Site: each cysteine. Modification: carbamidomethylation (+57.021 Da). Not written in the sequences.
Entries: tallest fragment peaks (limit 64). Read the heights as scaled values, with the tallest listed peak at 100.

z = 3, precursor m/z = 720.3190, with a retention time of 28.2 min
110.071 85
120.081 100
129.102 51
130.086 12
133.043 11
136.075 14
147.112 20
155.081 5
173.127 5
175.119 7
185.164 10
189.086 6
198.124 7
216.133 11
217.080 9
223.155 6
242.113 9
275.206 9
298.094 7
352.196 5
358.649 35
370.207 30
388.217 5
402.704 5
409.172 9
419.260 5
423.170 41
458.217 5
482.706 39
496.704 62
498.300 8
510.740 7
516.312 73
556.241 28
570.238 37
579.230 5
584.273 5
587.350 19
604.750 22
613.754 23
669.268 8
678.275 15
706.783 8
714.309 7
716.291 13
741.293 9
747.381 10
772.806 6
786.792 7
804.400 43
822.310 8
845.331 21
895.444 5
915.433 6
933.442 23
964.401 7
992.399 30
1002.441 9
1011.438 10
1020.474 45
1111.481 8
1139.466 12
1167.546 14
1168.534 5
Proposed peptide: HCRFDEFFSEGCAPGSKK (very high)
Formula: C93H135N27O29S2
Calculated mass: 2157.9360 Da
Precursor mass error: -0.4 ppm
Protein: Serotransferrin (TF, P02787)
Residues: 492-509
Order not shown by the fragments: R3-D5, G15-S16
Annotated peaks:
147.112  y1
275.206  y2
419.260  y4
516.312  y5
587.350  y6
747.381  y7
804.400  y8
402.704  y8^2+
933.442  y9
1020.474  y10
510.740  y10^2+
1167.546  y11
584.273  y11^2+
1011.438  y17^2+
298.094  b2
716.291  b5
358.649  b5^2+
845.331  b6
423.170  b6^2+
992.399  b7
496.704  b7^2+
1139.466  b8
570.238  b8^2+
613.754  b9^2+
678.275  b10^2+
706.783  b11^2+
786.792  b12^2+
129.102  y1-H2O
130.086  y1-NH3
498.300  y5-H2O
915.433  y9-H2O
458.217  y9-H2O^2+
1002.441  y17-H2O^2+
604.750  b9-H2O^2+
669.268  b10-H2O^2+
964.401  a7
714.309  prec-H2O^3+
155.081  internal PG
189.086  internal SE-CO
198.124  internal SK-H2O
216.133  internal SK
217.080  internal SE
242.113  internal PGS
370.207  internal PGSK
579.230  internal CRFD
110.071  imm(H)
120.081  imm(F)
133.043  imm(C(cam))

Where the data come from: Biological source: Homo sapiens. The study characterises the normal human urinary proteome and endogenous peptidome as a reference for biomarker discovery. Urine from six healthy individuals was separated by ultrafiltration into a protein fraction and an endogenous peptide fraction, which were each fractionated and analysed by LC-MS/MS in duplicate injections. Experimental condition: material: urine; clinical group: healthy; extract: protein fraction (ultrafiltration retentate, digested); fraction: fraction 7-9; method: LC-MS/MS, Q Exactive. Spectra were acquired by HCD fragmentation.